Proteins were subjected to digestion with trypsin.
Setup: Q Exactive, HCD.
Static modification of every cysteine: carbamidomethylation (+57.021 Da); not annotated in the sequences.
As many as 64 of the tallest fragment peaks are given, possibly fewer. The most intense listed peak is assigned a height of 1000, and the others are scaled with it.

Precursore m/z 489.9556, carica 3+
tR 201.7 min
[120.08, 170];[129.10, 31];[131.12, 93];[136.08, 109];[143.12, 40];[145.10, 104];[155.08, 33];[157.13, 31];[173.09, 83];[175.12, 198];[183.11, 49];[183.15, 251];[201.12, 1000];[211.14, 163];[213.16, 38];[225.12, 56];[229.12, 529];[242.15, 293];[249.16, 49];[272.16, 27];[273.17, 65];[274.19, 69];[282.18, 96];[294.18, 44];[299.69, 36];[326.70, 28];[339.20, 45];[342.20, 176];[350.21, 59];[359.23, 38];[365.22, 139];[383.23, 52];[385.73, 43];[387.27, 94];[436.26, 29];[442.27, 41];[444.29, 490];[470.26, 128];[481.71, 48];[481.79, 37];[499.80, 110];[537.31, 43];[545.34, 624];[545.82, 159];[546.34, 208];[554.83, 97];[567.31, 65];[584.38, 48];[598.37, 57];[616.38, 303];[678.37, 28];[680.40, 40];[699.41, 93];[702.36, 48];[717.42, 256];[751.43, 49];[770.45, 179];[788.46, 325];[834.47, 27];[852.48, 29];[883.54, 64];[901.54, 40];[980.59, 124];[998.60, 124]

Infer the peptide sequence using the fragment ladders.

The 3+ precursor ion, m/z 489.9556, has neutral mass 1466.845 Da.

Starting from water plus a proton (19.018), the y series reads from the C-terminus:
y1 175.12: +156.10 = R
y2 274.19: +99.07 = V
y3 387.27: +113.08 = L/I
y4 444.29: +57.02 = G
y5 545.34: +101.05 = T
y6 616.38: +71.04 = A
y7 717.42: +101.04 = T
y8 788.46: +71.04 = A
y9 901.54: +113.08 = L/I
y10 998.60: +97.06 = P
Spacing between the final y ion and MH+: 469.25 = an open gap

Take a proton (1.007) as the start and read the b series from the N-terminus:
b2 229.12: +228.11 = a gap that could be D + L/I, or E + V, or M + P
b3 342.20: +113.08 = L/I
b4 470.26: +128.06 = Q
b5 567.31: +97.05 = P
b6 680.40: +113.09 = L/I
b7 751.43: +71.03 = A
b8 852.48: +101.05 = T

Result: (228.11 Da)LQPLATATGLVR, incomplete where a mass is shown. Leu and Ile weigh the same, so both are written L.

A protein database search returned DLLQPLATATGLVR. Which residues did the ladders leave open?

228.11 = DL (calculated 228.111)
Total: 1466.846 Da calculated, 1466.845 Da from the precursor.

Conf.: 99%
Fragment assignments: internal AT-CO 145.10, internal AT-H2O 155.08, internal AT 173.09, y1 175.12, internal PL-CO 183.15, a2 201.12, internal PL 211.14, internal LV 213.16, b2 229.12, internal LQ 242.15, internal TGL 272.16, y5++ 273.17, y2 274.19, internal PLA 282.18, y6-H2O++ 299.69, internal LQP 339.20, b3 342.20, y7-H2O++ 350.21, internal PLAT 383.23, y8-H2O++ 385.73, y3 387.27, y9-H2O++ 442.27, y4 444.29, b4 470.26, y10++ 499.80, y5 545.34, y11-H2O++ 554.83, b5 567.31, y6-H2O 598.37, y6 616.38, b6 680.40, y7-H2O 699.41, y7 717.42, b7 751.43, y8-H2O 770.45, y8 788.46, b8-H2O 834.47, b8 852.48, y9-H2O 883.54, y9 901.54, y10-H2O 980.59, y10 998.60